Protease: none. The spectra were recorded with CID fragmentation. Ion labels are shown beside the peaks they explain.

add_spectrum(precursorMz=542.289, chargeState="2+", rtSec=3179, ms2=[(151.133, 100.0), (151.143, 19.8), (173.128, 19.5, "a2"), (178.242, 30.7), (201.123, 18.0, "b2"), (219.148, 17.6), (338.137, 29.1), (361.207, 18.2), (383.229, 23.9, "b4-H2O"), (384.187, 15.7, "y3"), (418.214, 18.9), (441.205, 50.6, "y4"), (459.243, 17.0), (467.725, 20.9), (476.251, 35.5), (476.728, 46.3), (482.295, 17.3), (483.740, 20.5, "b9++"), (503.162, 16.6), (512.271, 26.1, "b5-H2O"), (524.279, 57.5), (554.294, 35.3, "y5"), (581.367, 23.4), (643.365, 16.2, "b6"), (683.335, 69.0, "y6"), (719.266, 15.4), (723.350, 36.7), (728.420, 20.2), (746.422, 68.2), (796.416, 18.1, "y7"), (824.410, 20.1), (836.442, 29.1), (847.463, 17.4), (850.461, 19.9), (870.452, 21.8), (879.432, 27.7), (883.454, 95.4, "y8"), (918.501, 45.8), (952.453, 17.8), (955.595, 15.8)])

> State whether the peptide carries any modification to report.
No reportable modification.

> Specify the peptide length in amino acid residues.
Residues: 10.

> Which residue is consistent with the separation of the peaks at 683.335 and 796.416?
The gap amounts to 113.081; the matching residue is leucine or isoleucine (L/I) at residue mass 113.084.

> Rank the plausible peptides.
{"SLSIEIGHEV": "99%"}